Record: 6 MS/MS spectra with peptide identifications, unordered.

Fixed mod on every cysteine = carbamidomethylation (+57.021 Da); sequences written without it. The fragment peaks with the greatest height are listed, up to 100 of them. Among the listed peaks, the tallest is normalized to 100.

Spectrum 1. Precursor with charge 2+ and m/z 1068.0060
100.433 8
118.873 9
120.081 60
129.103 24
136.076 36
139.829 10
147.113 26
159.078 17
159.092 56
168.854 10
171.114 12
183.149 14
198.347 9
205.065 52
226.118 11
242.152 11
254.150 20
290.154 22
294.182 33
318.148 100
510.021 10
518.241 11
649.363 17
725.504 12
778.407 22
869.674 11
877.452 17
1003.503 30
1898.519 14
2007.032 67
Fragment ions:
318.148  b3
120.081  imm(F)
159.092  imm(W)
205.065  b2
294.182  y2
147.113  y1
129.103  y1-H2O
290.154  a3
778.407  y6
254.150  b3-CH4SO
649.363  y5
171.114  internal GI
Plausible peptides:
1) M[Oxidation]GIWM[Oxidation]GGAFNFLEQNIFK (confidence 0.90)
Error: -1.9 ppm | Explained intensity: 59% | Backbone bonds with an ion: 6 of 17 | Neutral mass: 2133.997 Da

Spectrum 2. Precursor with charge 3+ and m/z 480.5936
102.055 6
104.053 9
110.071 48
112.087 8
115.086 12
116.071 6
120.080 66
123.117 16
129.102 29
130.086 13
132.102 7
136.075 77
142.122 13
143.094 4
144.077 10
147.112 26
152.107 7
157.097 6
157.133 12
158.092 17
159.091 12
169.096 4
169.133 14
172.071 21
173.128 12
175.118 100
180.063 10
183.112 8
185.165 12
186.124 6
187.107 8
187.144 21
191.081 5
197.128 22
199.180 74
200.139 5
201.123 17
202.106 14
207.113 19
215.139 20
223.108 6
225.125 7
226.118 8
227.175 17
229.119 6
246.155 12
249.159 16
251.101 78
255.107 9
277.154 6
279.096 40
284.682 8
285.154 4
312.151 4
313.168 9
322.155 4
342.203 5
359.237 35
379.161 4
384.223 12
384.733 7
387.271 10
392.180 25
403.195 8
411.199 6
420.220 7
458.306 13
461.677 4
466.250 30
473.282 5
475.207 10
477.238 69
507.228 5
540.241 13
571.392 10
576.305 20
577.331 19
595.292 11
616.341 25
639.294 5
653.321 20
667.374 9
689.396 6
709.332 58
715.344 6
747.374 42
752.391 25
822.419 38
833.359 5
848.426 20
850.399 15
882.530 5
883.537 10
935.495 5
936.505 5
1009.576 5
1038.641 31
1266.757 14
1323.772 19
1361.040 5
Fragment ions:
175.118  y1
136.075  imm(Y)
199.180  a2
709.332  y6
110.071  imm(H)
822.419  y7
466.250  y4
392.180  internal IDY
227.175  b2
158.092  y1-NH3
595.292  y5
112.087  imm(R-NH3)
403.195  y7-NH3^2
102.055  imm(E)
936.505  y8+i
935.495  y8
342.203  b3
Plausible peptides:
1) IIDYLLNEGPHR (confidence 0.95)
Error: +1.5 ppm | Explained intensity: 31% | Backbone bonds with an ion: 8 of 11 | Neutral mass: 1438.759 Da

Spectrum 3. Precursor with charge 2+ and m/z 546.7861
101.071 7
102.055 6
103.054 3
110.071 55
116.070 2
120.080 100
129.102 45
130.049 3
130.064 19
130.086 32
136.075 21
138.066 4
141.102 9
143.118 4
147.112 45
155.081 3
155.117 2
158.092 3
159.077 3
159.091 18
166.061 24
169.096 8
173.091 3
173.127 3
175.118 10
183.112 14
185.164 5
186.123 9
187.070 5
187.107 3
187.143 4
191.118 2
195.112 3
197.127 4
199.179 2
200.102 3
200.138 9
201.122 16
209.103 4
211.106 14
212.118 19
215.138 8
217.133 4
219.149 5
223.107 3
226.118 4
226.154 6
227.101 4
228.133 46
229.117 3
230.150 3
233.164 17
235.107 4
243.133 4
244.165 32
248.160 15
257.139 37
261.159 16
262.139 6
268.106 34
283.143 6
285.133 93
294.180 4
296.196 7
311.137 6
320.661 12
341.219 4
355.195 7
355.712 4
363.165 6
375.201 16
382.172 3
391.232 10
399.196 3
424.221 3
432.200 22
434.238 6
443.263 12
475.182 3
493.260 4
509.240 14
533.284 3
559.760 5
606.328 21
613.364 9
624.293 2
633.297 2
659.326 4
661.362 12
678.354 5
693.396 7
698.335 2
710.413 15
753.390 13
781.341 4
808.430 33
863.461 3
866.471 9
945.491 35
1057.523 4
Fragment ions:
120.080  imm(F)
285.133  b2
110.071  imm(H)
228.133  internal IN
129.102  y1-H2O
147.112  y1
257.139  a2
945.491  y7
808.430  y6
130.086  y1-NH3
432.200  b3
159.091  imm(W)
233.164  internal FI-CO
261.159  internal FI
375.201  internal FIN
248.160  y2
661.362  y5
200.138  internal IN-CO
434.238  y3
659.326  b5
230.150  y2-H2O
Plausible peptides:
1) FHFINWTK (confidence 0.85)
Error: +2.2 ppm | Explained intensity: 53% | Backbone bonds with an ion: 6 of 7 | Neutral mass: 1091.558 Da

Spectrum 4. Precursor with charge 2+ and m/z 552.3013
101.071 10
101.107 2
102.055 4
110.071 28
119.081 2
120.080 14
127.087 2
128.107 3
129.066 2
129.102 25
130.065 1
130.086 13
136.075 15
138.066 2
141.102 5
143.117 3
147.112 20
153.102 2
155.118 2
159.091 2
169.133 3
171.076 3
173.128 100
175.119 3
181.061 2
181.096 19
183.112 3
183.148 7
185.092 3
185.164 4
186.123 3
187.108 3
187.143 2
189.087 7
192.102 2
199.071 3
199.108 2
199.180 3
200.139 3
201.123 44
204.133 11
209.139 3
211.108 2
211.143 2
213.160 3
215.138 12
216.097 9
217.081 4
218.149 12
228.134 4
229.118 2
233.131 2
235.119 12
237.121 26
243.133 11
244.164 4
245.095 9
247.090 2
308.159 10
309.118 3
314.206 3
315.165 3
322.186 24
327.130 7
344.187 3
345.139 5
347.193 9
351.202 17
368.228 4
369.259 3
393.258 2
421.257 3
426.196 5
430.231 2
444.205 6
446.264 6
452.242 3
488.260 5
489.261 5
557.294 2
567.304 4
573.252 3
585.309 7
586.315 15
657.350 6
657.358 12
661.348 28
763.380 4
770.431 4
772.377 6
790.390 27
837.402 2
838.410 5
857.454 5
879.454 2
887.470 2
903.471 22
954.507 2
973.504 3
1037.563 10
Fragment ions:
173.128  a2
201.123  b2
661.348  y6
790.390  y7
129.102  y1-H2O
903.471  y8
147.112  y1
130.086  y1-NH3
218.149  y2
101.071  imm(Q)
347.193  y3
327.130  internal ESQ-H2O
772.377  y7-H2O
444.205  internal ESQV
446.264  y4
345.139  internal ESQ
102.055  imm(E)
315.165  internal SQV
314.206  b3
183.112  b2-H2O
200.139  y2-H2O
452.242  y8^2
557.294  y5-NH3
101.107  imm(K)
Plausible peptides:
1) SLIESQVEAK (confidence 0.95)
Error: +0.9 ppm | Explained intensity: 45% | Backbone bonds with an ion: 7 of 9 | Neutral mass: 1102.588 Da

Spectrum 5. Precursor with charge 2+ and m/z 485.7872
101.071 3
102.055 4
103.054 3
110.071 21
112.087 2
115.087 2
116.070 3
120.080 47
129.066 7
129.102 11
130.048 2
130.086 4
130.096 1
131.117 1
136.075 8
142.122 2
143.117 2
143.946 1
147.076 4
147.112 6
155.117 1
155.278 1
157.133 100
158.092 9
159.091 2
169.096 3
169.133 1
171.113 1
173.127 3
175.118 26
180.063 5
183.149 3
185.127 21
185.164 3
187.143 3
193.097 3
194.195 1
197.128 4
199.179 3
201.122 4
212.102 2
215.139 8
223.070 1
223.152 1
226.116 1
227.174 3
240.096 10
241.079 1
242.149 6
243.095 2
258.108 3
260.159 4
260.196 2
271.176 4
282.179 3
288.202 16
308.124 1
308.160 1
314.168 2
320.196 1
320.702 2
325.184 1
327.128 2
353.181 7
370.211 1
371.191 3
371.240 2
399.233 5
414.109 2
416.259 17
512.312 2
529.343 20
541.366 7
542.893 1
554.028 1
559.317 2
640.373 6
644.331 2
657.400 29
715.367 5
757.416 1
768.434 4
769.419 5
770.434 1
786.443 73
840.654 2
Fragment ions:
157.133  a2
786.443  y6
657.400  y5
175.118  y1
185.127  b2
529.343  y4
416.259  y3
288.202  y2
240.096  internal EQ-H2O
158.092  y1-NH3
353.181  internal IEQ-H2O
242.149  internal QL
640.373  y5-NH3
769.419  y6-NH3
399.233  y3-NH3
768.434  y6-H2O
102.055  imm(E)
271.176  y2-NH3
258.108  internal EQ
101.071  imm(Q)
371.191  internal IEQ
314.168  b3
112.087  imm(R-NH3)
512.312  y4-NH3
Plausible peptides:
1) AIEQLQIR (confidence 0.95)
Error: -0.9 ppm | Explained intensity: 62% | Backbone bonds with an ion: 6 of 7 | Neutral mass: 969.560 Da

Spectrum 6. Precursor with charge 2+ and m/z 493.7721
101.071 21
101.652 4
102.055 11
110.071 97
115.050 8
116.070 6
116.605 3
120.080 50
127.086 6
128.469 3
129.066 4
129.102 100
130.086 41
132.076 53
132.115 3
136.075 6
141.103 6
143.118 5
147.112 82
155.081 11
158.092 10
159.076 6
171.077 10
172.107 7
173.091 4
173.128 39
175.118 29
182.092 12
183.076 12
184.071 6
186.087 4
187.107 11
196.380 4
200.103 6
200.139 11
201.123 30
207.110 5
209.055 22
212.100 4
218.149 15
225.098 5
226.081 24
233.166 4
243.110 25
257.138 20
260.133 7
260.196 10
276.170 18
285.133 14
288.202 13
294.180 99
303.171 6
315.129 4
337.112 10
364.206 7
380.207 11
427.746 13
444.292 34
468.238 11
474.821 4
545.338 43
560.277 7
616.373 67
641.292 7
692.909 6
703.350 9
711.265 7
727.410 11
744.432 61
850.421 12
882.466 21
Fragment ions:
616.373  y6
744.432  y7
545.338  y5
444.292  y4
175.118  y1
243.110  b2
226.081  b2-NH3
101.071  imm(Q)
427.746  y8-H2O^2
288.202  y2
727.410  y7-NH3
158.092  y1-NH3
364.206  y7-NH3^2
225.098  b2-H2O
Plausible peptides:
1) NQQATGVLR (confidence 0.95)
Error: -0.9 ppm | Explained intensity: 27% | Backbone bonds with an ion: 6 of 8 | Neutral mass: 985.530 Da

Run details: Digestion protease: trypsin. Instrument = Q Exactive. The software merged each recognised isotope cluster into one peak at charge 1.